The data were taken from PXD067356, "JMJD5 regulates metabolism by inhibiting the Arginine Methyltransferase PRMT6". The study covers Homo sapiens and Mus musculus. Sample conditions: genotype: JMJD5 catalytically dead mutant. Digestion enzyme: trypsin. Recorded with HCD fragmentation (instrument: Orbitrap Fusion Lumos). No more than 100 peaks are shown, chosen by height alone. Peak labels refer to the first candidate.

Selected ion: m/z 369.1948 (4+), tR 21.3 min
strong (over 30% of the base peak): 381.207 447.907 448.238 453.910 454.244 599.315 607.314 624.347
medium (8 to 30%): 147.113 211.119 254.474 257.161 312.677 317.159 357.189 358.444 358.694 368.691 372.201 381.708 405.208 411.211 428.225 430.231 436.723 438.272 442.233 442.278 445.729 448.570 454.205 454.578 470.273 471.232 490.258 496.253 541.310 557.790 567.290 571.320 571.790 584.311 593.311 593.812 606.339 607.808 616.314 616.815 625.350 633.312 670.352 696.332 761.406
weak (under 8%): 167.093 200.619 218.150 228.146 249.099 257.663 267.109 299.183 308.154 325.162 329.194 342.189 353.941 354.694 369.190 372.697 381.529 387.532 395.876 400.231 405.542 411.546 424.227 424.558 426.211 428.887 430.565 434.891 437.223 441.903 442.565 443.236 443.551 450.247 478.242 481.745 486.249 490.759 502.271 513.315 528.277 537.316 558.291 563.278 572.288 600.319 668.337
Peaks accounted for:
y11+++ 453.910
y5 624.347
y11+++ iso1 454.244
y6-H2O++ 372.201
y7-H2O++ 436.723
y1 147.113
b4 471.232
y5++ 312.677
internal-AREL 470.273
y6 761.406
internal-ARE 357.189
b6-NH3 696.332
y6+++ 254.474
y10+++ 430.231
y5-H2O 606.339
b4-NH3 454.205
y9-H2O++ 557.790
y7++ 445.729
y5 iso1 625.350
y11+++ iso2 454.578
b5 584.311
b5-NH3 567.290
y6-NH3++ 372.697
b3-NH3 325.162
internal-SRYA 478.242
y7-H2O++ iso1 437.223
y4 537.316
y10+++ iso1 430.565
a4 443.236
y2 218.150
internal-AR 228.146
internal-EH-H2O 249.099
y9-H2O++ iso1 558.291
b3 342.189
y8++ 502.271
internal-EH 267.109
internal-RELE 528.277
Leading candidate: [Carbamyl]-AARELEHSRYAK - 90%
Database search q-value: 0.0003 | Stretches of unproven order: R9-Y10